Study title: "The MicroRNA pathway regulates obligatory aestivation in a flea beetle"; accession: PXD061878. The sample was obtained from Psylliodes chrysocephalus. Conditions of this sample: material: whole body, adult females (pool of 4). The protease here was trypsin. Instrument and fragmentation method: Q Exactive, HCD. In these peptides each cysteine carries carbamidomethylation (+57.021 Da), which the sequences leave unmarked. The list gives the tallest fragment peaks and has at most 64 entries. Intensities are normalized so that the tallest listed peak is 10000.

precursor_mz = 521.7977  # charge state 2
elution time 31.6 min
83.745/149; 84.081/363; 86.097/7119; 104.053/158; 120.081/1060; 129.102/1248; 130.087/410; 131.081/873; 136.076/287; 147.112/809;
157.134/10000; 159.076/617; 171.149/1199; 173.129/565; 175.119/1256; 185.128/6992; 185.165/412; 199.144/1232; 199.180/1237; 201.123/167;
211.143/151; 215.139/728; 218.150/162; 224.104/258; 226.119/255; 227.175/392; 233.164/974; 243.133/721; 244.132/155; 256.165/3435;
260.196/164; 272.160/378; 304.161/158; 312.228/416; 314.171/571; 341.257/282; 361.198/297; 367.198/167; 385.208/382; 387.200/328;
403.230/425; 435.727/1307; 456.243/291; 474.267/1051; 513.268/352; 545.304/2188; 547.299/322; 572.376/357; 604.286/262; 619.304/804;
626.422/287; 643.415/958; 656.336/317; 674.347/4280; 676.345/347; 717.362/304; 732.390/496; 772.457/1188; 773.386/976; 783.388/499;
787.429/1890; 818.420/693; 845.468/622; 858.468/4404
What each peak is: 175.119 (y1 +R), 304.161 (y2 +E), 403.230 (y3 +V), 474.267 (y4 +A), 545.304 (y5 +A), 674.347 (y6 +E), 787.429 (y7 +I), 858.468 (y8 +A), 185.128 (b2 +AI), 256.165 (b3 +A), 656.336 (y6-H2O), 157.134 (a2), 215.139 (internal IE-CO), 243.133 (internal IE), 314.171 (internal AIE), 385.208 (internal AIEA), 86.097 (L/I immonium)
Leading candidate: AIAIEAAVER (prob. 99%)
PTMs: none
Chemical formula: C45H79N13O15
Calculated mass: 1041.5819 Da
Error: -1.0 ppm
Bond coverage: 8 of 9
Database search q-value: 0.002
Source protein: acetyl-CoA C-acetyltransferase (PSYICH_LOCUS9328, A0A9P0CYT3)
Position in protein: 51-60
Neutral mass: 1041.581 Da
Peptide ends: one end was not made by the enzyme
Residues the ladder does not order: A1-I2